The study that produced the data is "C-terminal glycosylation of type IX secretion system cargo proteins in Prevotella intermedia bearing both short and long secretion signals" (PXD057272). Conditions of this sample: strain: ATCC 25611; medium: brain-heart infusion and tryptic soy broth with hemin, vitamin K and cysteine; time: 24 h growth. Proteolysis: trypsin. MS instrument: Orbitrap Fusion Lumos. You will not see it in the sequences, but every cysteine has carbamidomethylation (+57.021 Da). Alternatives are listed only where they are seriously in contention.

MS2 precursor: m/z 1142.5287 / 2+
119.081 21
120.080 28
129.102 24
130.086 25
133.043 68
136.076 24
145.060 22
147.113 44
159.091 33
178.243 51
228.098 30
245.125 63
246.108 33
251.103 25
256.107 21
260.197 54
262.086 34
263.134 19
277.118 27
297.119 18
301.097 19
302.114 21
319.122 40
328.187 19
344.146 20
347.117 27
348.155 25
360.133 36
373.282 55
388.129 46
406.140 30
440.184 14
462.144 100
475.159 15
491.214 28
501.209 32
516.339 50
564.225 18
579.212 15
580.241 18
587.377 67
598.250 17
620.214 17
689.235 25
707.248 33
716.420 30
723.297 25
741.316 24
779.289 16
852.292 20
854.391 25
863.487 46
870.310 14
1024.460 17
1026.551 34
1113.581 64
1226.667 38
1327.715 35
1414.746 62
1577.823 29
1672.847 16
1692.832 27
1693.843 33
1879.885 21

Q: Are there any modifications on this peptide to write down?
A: Yes, it bears methylation on E16.

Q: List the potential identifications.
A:
#1 SGTCWDYSTLSYFEAE(+14.02)ILK [90%]

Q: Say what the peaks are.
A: immonium F at 120.080, y1-H2O at 129.102, y1-NH3 at 130.086, immonium C(cam) at 133.043, immonium Y at 136.076, b2 at 145.060, y1 at 147.113, immonium W at 159.091, b3-H2O at 228.098, b3 at 246.108, internal-YS at 251.103, y2 at 260.197, internal-TC at 262.086, internal-FE at 277.118, internal-WD at 302.114, internal-CW-CO at 319.122, internal-AE(+14.02)I at 328.187, internal-EAE(+14.02) at 344.146, internal-CW at 347.117, internal-FEA at 348.155, y3 at 373.282, b4-H2O at 388.129, b4 at 406.140, internal-YFE at 440.184, internal-CWD at 462.144, internal-FEAE(+14.02) at 491.214, y4 at 516.339, y5 at 587.377, b6-H2O at 689.235, b6 at 707.248, y6 at 716.420, b7-H2O at 852.292, y7 at 863.487, b7 at 870.310, y8 at 1026.551, y9 at 1113.581, y10 at 1226.667, y11 at 1327.715, y12 at 1414.746, y13 at 1577.823, y14 at 1692.832, y14 iso1 at 1693.843

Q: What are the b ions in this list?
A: b2, b3, b4, b6 and b7.

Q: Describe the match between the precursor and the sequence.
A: The computed m/z is 1142.5276; the error is therefore +1.0 ppm.